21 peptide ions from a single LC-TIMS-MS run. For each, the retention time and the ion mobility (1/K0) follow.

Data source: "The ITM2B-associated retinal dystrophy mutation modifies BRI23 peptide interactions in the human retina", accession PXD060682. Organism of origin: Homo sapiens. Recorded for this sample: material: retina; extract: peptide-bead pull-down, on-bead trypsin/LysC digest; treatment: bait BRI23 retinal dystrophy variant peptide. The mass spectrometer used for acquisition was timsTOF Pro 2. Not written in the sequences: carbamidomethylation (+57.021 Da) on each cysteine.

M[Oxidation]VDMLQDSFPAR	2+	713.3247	28.6	0.984
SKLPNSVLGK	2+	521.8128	13.8	0.869
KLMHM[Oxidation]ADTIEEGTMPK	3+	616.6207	20.0	0.879
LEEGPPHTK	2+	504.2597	6.3	0.818
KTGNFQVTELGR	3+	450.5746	18.0	0.758
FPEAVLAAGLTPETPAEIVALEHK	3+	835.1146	41.6	1.135
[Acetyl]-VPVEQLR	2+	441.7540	20.3	0.814
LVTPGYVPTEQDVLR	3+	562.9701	31.1	0.784
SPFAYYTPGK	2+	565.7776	23.0	0.890
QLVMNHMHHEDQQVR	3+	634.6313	8.6	0.867
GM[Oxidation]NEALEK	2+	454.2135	6.0	0.783
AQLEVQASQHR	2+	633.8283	8.9	0.933
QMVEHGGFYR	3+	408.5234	12.4	0.788
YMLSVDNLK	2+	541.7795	28.0	0.894
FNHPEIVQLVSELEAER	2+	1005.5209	42.1	1.194
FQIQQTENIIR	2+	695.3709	28.1	0.985
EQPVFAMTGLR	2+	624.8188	32.2	0.919
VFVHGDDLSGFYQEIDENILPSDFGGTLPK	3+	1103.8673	42.3	1.122
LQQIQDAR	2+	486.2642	9.2	0.842
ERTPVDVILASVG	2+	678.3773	41.6	0.966
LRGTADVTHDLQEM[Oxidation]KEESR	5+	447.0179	21.3	0.782